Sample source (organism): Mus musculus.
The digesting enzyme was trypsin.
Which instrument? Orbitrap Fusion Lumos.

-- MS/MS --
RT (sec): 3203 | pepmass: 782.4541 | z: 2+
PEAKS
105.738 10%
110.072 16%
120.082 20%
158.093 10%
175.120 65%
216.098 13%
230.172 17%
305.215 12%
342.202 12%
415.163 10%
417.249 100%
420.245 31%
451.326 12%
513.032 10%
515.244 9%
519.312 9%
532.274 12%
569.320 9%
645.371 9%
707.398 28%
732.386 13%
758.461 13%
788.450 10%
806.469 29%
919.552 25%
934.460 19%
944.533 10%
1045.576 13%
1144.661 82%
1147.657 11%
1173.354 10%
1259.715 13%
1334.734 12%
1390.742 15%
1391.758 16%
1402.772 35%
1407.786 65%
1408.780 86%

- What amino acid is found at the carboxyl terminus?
  Arginine [R].

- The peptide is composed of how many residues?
  Number of residues: 11.

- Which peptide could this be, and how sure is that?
  1. (+304.21)-DVTSVLIDLER	secure

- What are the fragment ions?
  158.093 [y1-NH3]; 175.120 [y1]; 305.215 [intact tag]; 342.202 [internal-LID]; 417.249 [y3]; 420.245 [b1]; 515.244 [y4-NH3]; 519.312 [b2]; 532.274 [y4]; 707.398 [b4]; 788.450 [b5-H2O]; 806.469 [b5]; 919.552 [b6]; 944.533 [y8]; 1045.576 [y9]; 1144.661 [y10]; 1147.657 [b8]

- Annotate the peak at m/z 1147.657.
  Peak m/z 1147.657 -> b8: the first 8 residues (DVTSVLID), charge 1+.

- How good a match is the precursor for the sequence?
  Error in ppm: +6.1 (calculated m/z 782.4493).

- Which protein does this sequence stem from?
  Double-stranded RNA-specific adenosine deaminase (Adar, Q99MU3), residues 282 to 292.